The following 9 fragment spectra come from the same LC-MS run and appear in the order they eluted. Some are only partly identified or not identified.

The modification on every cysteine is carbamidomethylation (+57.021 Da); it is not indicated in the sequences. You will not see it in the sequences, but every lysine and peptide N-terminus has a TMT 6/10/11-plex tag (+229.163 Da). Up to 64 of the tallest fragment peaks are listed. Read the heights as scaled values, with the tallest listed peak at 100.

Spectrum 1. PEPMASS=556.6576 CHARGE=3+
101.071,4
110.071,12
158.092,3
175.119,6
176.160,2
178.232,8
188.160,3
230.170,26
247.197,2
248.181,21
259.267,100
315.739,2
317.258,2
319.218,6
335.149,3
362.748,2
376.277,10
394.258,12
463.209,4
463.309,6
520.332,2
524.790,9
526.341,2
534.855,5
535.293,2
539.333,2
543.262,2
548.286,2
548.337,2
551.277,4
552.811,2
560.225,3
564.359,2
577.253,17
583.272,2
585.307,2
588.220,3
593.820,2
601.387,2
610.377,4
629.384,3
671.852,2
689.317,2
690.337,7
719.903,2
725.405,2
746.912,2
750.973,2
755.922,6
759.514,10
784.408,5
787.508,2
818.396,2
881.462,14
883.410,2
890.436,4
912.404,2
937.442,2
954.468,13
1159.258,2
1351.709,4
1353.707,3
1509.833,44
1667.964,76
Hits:
- KAEPGM[+31.9898]STK [35%]
Annotated peaks: 230.17 intact tag, 376.28 y1, 394.26 b3 2+, 552.81 b6 2+, 564.36 y3, 759.51 a3, 784.41 y5, 787.51 b3, 881.46 y6, 1667.96 precursor

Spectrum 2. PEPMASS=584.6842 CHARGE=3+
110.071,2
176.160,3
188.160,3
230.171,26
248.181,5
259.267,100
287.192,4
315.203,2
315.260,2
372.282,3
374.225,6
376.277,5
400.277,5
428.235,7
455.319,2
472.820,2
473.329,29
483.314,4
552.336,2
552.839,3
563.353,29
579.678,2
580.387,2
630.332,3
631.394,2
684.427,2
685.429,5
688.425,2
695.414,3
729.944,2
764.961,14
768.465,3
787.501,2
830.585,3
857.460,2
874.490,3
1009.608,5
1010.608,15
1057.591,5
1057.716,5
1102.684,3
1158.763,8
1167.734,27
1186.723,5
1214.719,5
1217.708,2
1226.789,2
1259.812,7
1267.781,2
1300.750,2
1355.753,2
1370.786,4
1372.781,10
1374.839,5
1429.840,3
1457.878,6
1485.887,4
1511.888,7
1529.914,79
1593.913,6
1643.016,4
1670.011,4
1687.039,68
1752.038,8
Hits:
- M[+15.9949]DTTINKPK as its M+1 isotope [90%]
Formula: C68[13C]12H138N15[15N]3O22S | Share of listed intensity explained: 18% | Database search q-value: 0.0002 | Source protein: Chaperone protein HtpG (htpG, P46208) | Protein's organism: Bacillus subtilis
Annotated peaks: 230.17 intact tag, 376.28 y1, 428.24 b2-CH4SO, 455.32 y2-H2O, 472.82 y4 2+, 473.33 y2, 630.33 b4-CH4SO, 830.59 y3, 857.46 b6-CH4SO, 1057.72 y5, 1158.76 y6, 1214.72 b7-CH4SO, 1259.81 y7, 1374.84 y8

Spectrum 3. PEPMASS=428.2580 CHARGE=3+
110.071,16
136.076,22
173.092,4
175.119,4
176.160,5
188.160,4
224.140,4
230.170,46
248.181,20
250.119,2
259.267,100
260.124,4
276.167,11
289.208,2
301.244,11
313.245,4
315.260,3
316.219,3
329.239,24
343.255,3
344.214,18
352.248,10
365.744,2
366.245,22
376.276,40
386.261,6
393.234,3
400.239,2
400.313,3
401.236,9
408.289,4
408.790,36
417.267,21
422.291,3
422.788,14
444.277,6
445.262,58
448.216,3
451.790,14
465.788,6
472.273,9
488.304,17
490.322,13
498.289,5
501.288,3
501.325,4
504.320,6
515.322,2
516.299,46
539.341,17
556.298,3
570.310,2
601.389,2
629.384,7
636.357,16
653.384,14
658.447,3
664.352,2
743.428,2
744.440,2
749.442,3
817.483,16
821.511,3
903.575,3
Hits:
- NTAINYK as its M+1 isotope [99%]
Formula: C52[13C]8H98N12[15N]2O16 | Share of listed intensity explained: 44% | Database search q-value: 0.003 | Source protein: Large ribosomal subunit assembly factor BipA (bipA, O07631) | Protein's organism: Bacillus subtilis
Annotated peaks: 136.08 Y immonium, 230.17 intact tag, 316.22 a1, 344.21 b1, 376.28 y1, 417.27 a2, 445.26 b2, 488.30 a3, 498.29 b3-H2O, 516.30 b3, 539.34 y2, 601.39 a4, 629.38 b4, 636.36 y3-NH3, 653.38 y3, 743.43 b5, 749.44 y4-NH3

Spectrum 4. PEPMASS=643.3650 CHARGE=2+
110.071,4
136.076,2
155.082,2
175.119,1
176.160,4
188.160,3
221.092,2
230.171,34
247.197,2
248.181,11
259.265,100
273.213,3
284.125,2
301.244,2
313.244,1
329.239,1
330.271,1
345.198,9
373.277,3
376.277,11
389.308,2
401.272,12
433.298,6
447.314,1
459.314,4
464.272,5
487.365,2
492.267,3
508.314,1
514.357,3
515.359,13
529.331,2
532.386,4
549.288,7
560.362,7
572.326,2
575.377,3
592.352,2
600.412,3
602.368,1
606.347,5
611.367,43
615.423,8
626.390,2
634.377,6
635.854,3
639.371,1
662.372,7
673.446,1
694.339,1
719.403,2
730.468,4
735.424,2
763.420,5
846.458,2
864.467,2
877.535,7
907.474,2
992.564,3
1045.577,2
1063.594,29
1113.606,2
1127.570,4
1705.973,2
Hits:
- N[+0.9840]FGITM[+15.9949]K [85%]
Formula: C52[13C]8H98N10[15N]2O16S | Share of listed intensity explained: 38% | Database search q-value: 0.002 | Source protein: Polyamine aminopropyltransferase (speE, P70998) | Protein's organism: Bacillus subtilis
Annotated peaks: 230.17 intact tag, 345.20 b1, 376.28 y1, 459.31 y2-CH4SO, 464.27 a2, 492.27 b2, 549.29 b3, 560.36 y3-CH4SO, 606.35 y3-H2O, 611.37 precursor-CH4SO 2+, 634.38 a4, 662.37 b4, 673.45 y4-CH4SO, 730.47 y5-CH4SO, 735.42 a5, 763.42 b5, 846.46 b6-CH4SO, 877.54 y6-CH4SO

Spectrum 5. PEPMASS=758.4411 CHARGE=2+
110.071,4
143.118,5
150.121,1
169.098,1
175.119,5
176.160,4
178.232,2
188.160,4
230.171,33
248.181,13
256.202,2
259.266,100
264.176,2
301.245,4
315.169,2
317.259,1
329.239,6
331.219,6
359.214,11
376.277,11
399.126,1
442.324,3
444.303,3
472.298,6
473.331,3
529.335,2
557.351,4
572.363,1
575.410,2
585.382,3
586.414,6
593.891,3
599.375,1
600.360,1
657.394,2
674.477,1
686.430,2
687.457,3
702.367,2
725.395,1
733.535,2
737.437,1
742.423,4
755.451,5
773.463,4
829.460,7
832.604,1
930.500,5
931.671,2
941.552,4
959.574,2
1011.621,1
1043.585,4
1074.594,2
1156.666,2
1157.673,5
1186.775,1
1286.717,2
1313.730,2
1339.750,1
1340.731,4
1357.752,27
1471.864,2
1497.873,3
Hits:
- EILTSPALSQAR as its M+1 isotope [99%]
Formula: C63[13C]4H116N17[15N]O21 | Share of listed intensity explained: 30% | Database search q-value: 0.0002 | Source protein: Catalase-2 (katE, P42234) | Protein's organism: Bacillus subtilis
Annotated peaks: 175.12 y1, 230.17 intact tag, 331.22 a1, 359.21 b1, 444.30 a2, 472.30 b2, 585.38 b3, 686.43 b4, 725.40 y7-NH3, 742.42 y7, 755.45 b5-H2O, 773.46 b5, 829.46 y8, 930.50 y9, 941.55 b7, 1043.59 y10, 1156.67 y11, 1157.67 y11 M+1

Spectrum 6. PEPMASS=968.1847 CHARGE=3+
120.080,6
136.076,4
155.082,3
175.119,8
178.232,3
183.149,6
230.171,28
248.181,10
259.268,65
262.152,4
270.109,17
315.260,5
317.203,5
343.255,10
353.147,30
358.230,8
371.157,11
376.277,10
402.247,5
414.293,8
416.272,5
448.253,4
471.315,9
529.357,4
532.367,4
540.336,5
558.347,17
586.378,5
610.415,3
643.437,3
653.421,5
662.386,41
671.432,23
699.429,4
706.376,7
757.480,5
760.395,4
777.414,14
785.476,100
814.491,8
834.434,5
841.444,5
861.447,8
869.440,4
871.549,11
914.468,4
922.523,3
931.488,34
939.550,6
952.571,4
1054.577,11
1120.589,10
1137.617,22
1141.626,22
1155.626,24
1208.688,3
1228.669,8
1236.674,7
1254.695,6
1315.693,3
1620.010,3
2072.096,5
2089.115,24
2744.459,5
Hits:
- QISINPGDTVVFSSSPIPGN[+0.9840]TISVSR [99%]
Formula: C124[13C]4H209N32[15N]O43 | Share of listed intensity explained: 62% | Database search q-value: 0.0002 | Source protein: Ribonuclease J1 (rnjA, Q45493) | Protein's organism: Bacillus subtilis
Annotated peaks: 120.08 F immonium, 155.08 int PG, 175.12 y1, 230.17 intact tag, 262.15 y2, 270.11 int PGD, 358.23 b1, 371.16 int PGDT, 448.25 y4, 471.32 b2, 540.34 b3-H2O, 558.35 b3, 643.44 a4, 653.42 b4-H2O, 662.39 y6, 671.43 b4, 757.48 a5, 777.41 y7, 785.48 b5, 834.43 y8, 914.47 y9-NH3, 922.52 b7-NH3, 931.49 y9, 939.55 b7, 1054.58 b8, 1137.62 b9-H2O, 1141.63 y11, 1155.63 b9, 1228.67 y12, 1236.67 b10-H2O, 1254.70 b10, 1315.69 y13

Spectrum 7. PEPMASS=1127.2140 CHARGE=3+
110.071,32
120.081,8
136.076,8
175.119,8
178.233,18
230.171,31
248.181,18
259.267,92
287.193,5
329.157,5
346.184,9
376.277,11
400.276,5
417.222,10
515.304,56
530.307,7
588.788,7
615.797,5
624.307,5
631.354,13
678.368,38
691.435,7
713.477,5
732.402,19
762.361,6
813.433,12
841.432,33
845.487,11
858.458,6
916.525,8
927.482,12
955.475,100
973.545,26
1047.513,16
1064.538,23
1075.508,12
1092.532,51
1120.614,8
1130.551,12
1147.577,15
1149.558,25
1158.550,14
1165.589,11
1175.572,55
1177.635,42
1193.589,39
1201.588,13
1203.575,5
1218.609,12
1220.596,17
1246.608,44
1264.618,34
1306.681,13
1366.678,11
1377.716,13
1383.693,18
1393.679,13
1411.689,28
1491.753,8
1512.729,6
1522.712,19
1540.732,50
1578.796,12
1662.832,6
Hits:
- GLDYYNHTAFEIM[+15.9949]SNAEGFGAITTLAGGGR as its M+1 isotope [99%]
Formula: C146[13C]4H225N38[15N]O48S | Share of listed intensity explained: 76% | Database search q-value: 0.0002 | Source protein: Histidine--tRNA ligase (hisS, O32039) | Protein's organism: Bacillus subtilis
Annotated peaks: 110.07 H immonium, 120.08 F immonium, 136.08 Y immonium, 175.12 y1, 230.17 intact tag, 287.19 b1, 329.16 y4-NH3, 346.18 y4, 400.28 b2, 417.22 y5, 515.30 b3, 530.31 y6, 624.31 b9-NH3 2+, 631.35 y7, 678.37 b4, 732.40 y8, 762.36 b11-NH3 2+, 813.43 a5, 841.43 b5, 845.49 y9, 916.53 y10, 927.48 a6, 955.48 b6, 973.55 y11, 1064.54 a7, 1075.51 b7-NH3, 1092.53 b7, 1120.61 y12, 1165.59 a8, 1175.57 b8-H2O, 1177.64 y13, 1193.59 b8, 1203.58 y24-H2O 2+, 1246.61 b9-H2O, 1264.62 b9, 1306.68 y14, 1377.72 y15, 1383.69 a10, 1393.68 b10-H2O, 1411.69 b10, 1491.75 y16, 1512.73 a11, 1522.71 b11-H2O, 1540.73 b11, 1578.80 y17

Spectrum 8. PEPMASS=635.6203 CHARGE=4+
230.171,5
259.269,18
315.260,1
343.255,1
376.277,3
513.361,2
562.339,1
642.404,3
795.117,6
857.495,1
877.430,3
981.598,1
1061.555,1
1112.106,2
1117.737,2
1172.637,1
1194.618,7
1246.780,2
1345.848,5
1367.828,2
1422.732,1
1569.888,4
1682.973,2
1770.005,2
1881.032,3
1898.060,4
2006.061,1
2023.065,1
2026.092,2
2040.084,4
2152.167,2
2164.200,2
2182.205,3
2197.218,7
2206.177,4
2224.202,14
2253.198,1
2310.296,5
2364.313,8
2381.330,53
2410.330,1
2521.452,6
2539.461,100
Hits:
- IGIEQSLSDVEAALKEK, carrying a sodium ion in place of a proton (+21.982 Da) at an undetermined site [90%]
Source protein: UPF0180 protein YkuS (ykuS, O34783) | Protein's organism: Bacillus subtilis
Annotated peaks: 230.17 intact tag, 315.26 a1, 343.26 b1, 376.28 y1, 513.36 b3, 642.40 b4, 857.50 b6, 1117.74 y6, 1194.62 b9, 1246.78 y7, 1345.85 y8, 1422.73 b11, 1569.89 y10, 1682.97 y11, 1770.01 y12, 1881.03 y13-NH3, 1898.06 y13, 2164.20 b16, 2197.22 y16, 2539.46 precursor

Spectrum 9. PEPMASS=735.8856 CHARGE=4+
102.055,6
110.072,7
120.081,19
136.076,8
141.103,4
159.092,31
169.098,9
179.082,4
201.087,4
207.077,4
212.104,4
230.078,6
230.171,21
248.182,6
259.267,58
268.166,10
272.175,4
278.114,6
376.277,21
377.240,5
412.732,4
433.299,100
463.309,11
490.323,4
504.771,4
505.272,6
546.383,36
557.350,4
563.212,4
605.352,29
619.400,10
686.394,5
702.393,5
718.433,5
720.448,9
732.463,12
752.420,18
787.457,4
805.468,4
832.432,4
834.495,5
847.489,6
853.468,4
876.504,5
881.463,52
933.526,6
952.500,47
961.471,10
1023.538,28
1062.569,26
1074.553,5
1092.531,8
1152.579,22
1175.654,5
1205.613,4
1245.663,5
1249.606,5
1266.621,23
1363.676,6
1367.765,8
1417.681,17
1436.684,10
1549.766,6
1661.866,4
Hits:
- FLDFEAAENPAVIAN[+0.9840]NFDWIGK [35%]
- FLDFEAAENPAVIANN[+0.9840]FDWIGK [30%]
- FLDFEAAENPAVIANNFDWIGK as its M+1 isotope [25%]
Source protein: Tyrosine--tRNA ligase 1 (tyrS1, P22326) | Protein's organism: Bacillus subtilis
Annotated peaks (first sequence): 102.06 E immonium, 120.08 F immonium, 141.10 int PA-CO, 159.09 W immonium, 169.10 int PA, 201.09 int EA, 212.10 int NP, 230.08 int N[+0.9840]N, 230.17 intact tag, 268.17 int PAV, 376.28 y1, 377.24 b1, 433.30 y2, 490.32 b2, 546.38 y3, 605.35 b3, 732.46 y4, 752.42 b4, 847.49 y5, 853.47 a5, 881.46 b5, 952.50 b6, 1023.54 b7, 1152.58 b8, 1205.61 y8-H2O, 1249.61 b9-NH3, 1266.62 b9, 1363.68 b10, 1417.68 b11-NH3

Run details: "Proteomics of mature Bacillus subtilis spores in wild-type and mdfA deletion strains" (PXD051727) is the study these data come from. Organism(s): Bacillus subtilis PY79. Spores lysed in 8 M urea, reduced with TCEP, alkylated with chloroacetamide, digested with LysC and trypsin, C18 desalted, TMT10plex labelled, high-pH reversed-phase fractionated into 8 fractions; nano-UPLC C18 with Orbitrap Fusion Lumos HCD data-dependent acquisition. Proteolytic enzyme: trypsin.